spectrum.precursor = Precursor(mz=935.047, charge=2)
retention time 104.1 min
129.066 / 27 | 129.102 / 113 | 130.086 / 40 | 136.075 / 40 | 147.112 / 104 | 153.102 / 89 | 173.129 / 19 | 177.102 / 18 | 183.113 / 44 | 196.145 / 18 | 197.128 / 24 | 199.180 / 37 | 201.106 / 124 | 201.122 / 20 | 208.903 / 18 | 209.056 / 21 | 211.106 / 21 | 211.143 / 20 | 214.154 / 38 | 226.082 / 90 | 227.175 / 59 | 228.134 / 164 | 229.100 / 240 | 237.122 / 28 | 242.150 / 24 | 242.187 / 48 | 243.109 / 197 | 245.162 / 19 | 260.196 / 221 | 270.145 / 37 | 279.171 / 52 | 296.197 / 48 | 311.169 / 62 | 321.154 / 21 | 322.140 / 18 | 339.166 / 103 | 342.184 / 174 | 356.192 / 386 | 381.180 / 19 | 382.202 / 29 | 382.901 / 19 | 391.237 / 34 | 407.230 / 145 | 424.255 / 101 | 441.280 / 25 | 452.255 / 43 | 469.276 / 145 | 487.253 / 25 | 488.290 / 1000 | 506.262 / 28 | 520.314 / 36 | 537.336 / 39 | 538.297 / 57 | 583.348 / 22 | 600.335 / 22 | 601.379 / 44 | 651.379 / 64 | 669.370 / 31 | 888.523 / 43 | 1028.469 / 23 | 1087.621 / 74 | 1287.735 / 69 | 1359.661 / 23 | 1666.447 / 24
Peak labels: 129.102 -> y1-H2O, 130.086 -> y1-NH3, 147.112 -> y1, 173.129 -> internal-IS-CO, 183.113 -> internal-IS-H2O, 199.180 -> internal-LI-CO, 201.106 -> internal-PM-CO, 201.122 -> internal-IS, 211.106 -> b2-NH3, 211.143 -> internal-LP, 214.154 -> internal-QL-CO, 227.175 -> internal-LI, 228.134 -> b2, 229.100 -> internal-PM, 242.150 -> internal-QL, 242.187 -> y2-H2O, 243.109 -> internal-NQ, 260.196 -> y2, 339.166 -> b3-NH3, 342.184 -> internal-LPM, 356.192 -> b3, 391.237 -> y3, 441.280 -> a4, 452.255 -> b4-NH3, 469.276 -> b4, 488.290 -> y4, 601.379 -> y5, 651.379 -> b6-H2O, 888.523 -> y8, 1087.621 -> y10, 1287.735 -> y12
Interpretation: LNQLISIAQSSLLPMLK
P(correct): 99%
Mods: none | Formula: C84H149N21O24S | Calculated monoisotopic mass: 1868.0805 Da | Share of listed intensity explained: 75%

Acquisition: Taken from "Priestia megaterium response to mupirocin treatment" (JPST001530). Sample from Priestia megaterium NBRC 15308 = ATCC 14581. Recorded for this sample: strain: NBRC 15308 (ATCC 14581). Digestion: trypsin. Measurements were performed with Q Exactive as the instrument.